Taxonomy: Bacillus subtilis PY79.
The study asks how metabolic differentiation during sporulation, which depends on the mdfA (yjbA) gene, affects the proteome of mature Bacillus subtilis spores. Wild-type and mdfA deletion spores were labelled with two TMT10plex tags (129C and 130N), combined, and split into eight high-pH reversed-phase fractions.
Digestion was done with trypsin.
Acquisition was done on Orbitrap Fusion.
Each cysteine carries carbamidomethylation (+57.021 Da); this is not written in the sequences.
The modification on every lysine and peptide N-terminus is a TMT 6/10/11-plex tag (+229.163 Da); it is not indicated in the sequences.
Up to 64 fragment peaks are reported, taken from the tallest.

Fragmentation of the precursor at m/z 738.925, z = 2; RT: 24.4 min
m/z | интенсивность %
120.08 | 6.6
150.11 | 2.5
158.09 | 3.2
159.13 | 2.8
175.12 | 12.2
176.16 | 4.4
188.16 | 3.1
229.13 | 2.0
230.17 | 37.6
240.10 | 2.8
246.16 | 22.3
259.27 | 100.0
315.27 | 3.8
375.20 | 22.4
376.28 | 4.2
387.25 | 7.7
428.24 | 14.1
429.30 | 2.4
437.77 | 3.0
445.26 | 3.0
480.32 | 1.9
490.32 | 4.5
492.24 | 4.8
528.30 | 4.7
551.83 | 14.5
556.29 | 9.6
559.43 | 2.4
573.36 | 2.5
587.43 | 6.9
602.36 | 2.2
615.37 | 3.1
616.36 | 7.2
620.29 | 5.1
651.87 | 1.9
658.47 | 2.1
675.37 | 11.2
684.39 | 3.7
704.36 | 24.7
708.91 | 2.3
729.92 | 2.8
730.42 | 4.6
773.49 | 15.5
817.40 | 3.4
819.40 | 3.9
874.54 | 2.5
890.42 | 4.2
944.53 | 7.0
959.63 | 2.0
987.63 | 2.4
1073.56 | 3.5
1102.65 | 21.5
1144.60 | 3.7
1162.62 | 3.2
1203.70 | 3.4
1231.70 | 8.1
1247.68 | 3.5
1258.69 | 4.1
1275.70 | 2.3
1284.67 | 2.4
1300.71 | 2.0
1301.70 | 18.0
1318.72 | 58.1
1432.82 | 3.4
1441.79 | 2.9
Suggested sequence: KADTLDEAR
Conf.: 0.99
Chemical formula: C57[13C]8H111N15[15N]2O21
Calculated monoisotopic mass: 1475.8350 Da
Share of listed intensity explained: 41%
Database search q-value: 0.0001
Protein match: Pyrimidine-nucleoside phosphorylase (pdp, P39142)
Position in protein: 285-293
Precursor neutral mass: 1475.835 Da
Stretches of unproven order: none
Peak annotations:
- 158.09: y1-NH3+
- 175.12: y1+
- 229.13: y2-NH3+
- 230.17: whole tag
- 246.16: y2+
- 375.20: y3+
- 437.77: b4++
- 551.83: b6++
- 559.43: a1+
- 587.43: b1+
- 616.36: b7++
- 651.87: b8++
- 658.47: b2+
- 704.36: y6+
- 729.92: parent-H2O++
- 730.42: parent-NH3++
- 773.49: b3+
- 874.54: b4+
- 890.42: y8+
- 959.63: a5+
- 987.63: b5+
- 1102.65: b6+
- 1203.70: a7+
- 1231.70: b7+